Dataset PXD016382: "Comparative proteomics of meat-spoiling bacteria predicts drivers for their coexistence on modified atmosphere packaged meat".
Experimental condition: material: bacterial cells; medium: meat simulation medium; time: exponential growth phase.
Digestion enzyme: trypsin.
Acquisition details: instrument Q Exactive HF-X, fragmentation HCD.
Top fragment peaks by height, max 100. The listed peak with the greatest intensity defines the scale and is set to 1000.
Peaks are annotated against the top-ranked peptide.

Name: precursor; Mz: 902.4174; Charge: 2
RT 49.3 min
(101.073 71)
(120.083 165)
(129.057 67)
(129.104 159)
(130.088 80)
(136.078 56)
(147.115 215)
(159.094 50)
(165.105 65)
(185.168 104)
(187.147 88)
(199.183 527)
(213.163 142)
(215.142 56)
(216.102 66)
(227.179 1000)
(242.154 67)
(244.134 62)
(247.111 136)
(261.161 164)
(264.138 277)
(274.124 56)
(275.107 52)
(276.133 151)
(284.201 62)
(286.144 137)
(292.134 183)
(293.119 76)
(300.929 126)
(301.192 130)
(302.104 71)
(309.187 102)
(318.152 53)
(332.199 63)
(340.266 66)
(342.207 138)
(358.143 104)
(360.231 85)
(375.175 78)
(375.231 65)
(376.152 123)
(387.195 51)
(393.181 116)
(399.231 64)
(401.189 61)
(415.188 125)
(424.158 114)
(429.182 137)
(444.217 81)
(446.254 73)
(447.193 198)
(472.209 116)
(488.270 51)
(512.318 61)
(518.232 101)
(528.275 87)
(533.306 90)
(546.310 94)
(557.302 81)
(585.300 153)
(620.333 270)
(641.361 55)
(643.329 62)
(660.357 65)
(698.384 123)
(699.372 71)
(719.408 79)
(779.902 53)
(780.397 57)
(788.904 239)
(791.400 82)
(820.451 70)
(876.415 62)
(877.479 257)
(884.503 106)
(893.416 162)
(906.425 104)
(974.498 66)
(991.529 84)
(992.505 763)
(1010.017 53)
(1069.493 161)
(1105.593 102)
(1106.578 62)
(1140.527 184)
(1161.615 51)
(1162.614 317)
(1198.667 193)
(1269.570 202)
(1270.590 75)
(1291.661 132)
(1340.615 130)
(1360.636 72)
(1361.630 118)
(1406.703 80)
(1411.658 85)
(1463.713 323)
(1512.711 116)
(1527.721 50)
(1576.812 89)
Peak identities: y1 = 147.115, y2 = 261.161, y3 = 360.231, y4 = 546.310, y5 = 660.357, y6 = 791.400, y7 = 906.425, y8 = 1069.493, y9 = 1140.527, y10 = 1269.570, y11 = 1340.615, y12 = 1411.658, y13 = 1512.711, b2 = 292.134, b3 = 393.181, y1-H2O = 129.104, y1-NH3 = 130.088, y2-NH3 = 244.134, y5-NH3 = 643.329, b2-H2O = 274.124, b2-NH3 = 275.107, b3-H2O = 375.175, b3-NH3 = 376.152, b4-NH3 = 447.193, b5-NH3 = 518.232, a1 = 101.073, a2 = 264.138, prec-H2O++ = 893.416, imm. Y = 136.078, imm. W = 159.094
Match: QYTAAEAYDMNWVNK
ID confidence: very high, 99%
Modifications: none; Bond coverage: 13 of 14; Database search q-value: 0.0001; Source protein: 1,4-dihydroxy-2-naphthoyl-CoA synthase (menB, A0A1D2LP08); Measured neutral mass: 1802.820 Da